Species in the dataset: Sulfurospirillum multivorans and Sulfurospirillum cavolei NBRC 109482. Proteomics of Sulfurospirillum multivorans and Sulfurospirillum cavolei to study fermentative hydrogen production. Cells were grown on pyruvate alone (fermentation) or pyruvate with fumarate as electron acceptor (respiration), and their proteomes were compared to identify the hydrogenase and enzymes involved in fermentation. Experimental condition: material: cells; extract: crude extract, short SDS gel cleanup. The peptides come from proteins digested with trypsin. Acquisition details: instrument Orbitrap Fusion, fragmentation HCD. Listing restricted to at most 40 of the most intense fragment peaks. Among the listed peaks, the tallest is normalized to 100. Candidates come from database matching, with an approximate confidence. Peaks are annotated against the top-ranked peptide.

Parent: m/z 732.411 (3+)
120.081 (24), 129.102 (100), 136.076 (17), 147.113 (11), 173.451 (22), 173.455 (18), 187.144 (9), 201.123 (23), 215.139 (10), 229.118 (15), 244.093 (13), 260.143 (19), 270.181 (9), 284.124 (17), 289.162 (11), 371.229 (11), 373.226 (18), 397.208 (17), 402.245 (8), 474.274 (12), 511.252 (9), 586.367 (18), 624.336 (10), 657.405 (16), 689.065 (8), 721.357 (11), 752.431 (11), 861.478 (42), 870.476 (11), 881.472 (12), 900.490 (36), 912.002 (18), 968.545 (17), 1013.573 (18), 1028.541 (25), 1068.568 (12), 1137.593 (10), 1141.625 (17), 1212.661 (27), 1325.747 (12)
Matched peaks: 147.113 is y1 | 511.252 is y4 | 624.336 is y5 | 752.431 is y6 | 881.472 is y7 | 1028.541 is y8 | 1141.625 is y9 | 1212.661 is y10 | 1325.747 is y11 | 861.478 is y15 2+ | 912.002 is y16 2+ | 968.545 is y17 2+ | 260.143 is b2 | 373.226 is b3 | 474.274 is b4 | 870.476 is b8 | 129.102 is y1-H2O | 284.124 is int(PDA) | 371.229 is int(EKL) | 397.208 is int(PDAL) | 120.081 is immonium F | 136.076 is immonium Y
Peptide matches:
1) MKLTPDALIALFEKLYNSK (0.99)
Modifications: none
Molecular formula: C102H167N23O28S
Monoisotopic mass: 2194.2072 Da
Share of listed intensity explained: 63%
Bond coverage: 12 of 18
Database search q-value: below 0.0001
From protein: Membrane protein (SMUL_0707, A0AA86AJT3)
Looks chimeric with: LTAGLAGADLANIINEAALLGGR, charge 3, m/z 732.08; its peaks: 215.139 is b2 | 289.162 is y3 | 402.245 is y4 | 586.367 is y6 | 657.405 is y7 | 900.490 is y9 | 1013.573 is y10 | 1068.568 is b12